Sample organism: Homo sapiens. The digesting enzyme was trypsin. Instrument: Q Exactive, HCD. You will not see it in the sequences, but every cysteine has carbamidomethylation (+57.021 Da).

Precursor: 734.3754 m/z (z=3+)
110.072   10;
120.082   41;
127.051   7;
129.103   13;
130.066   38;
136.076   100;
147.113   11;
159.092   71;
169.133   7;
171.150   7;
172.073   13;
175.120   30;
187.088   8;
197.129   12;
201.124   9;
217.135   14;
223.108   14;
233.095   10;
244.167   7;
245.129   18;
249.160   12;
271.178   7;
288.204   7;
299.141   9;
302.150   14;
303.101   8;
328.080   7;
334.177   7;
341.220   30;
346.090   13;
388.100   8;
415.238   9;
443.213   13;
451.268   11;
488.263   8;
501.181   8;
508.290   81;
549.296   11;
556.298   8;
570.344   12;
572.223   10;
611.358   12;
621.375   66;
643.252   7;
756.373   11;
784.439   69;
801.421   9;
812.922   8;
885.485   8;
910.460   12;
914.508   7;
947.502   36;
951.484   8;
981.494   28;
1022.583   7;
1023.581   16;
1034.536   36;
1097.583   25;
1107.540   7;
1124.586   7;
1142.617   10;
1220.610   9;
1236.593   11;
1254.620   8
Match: GNFNVAHGLAWSYYIGYLR
Conf.: very strong
Close rivals: none
Modifications: none
Elemental formula: C105H145N27O26
Calculated monoisotopic mass: 2200.0854 Da
Error: +8.6 ppm
Matched intensity: 56%
Cleavages seen: 11 of 18
Organism: Homo sapiens
Assigned peaks: 110.072 immonium H | 120.082 immonium F | 136.076 immonium Y | 159.092 immonium W | 172.073 b(2)+ | 175.120 y(1)+ | 271.178 y(2)-NH3+ | 288.204 y(2)+ | 334.177 int(YIG) | 451.268 y(3)+ | 508.290 y(4)+ | 621.375 y(5)+ | 784.439 y(6)+ | 910.460 b(9)+ | 947.502 y(7)+ | 981.494 b(10)+ | 1034.536 y(8)+ | 1220.610 y(9)+ | 1236.593 b(12)-H2O+